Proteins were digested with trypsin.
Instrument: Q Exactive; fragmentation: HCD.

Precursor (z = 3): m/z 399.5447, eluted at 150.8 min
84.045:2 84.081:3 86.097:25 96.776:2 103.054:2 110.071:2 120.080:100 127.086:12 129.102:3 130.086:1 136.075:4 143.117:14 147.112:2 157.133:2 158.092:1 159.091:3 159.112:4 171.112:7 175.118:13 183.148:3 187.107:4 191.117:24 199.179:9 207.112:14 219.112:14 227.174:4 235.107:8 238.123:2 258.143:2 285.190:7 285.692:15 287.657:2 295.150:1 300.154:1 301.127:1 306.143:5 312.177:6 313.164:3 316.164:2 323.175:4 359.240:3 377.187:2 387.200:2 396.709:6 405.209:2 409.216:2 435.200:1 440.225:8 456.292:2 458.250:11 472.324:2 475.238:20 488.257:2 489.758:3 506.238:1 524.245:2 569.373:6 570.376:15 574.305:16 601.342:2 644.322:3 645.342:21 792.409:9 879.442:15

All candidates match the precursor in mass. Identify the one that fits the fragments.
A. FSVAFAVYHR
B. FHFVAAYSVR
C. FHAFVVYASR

It's A: FSVAFAVYHR.

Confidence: 0.99
Fragment ions:
  110.071 imm(H)
  120.080 imm(F)
  136.075 imm(Y)
  143.117 int VA-CO
  158.092 y1-NH3
  159.112 int SV-CO
  171.112 int VA
  175.118 y1
  187.107 int SV
  191.117 int AF-CO
  207.112 a2
  219.112 int AF
  235.107 b2
  238.123 y3++
  258.143 int SVA
  287.657 y4++
  295.150 y2-NH3
  301.127 int YH
  312.177 y2
  316.164 b3-H2O
  323.175 y5++
  387.200 b4-H2O
  396.709 y6++
  405.209 b4
  475.238 y3
  574.305 y4
  645.342 y5
  792.409 y6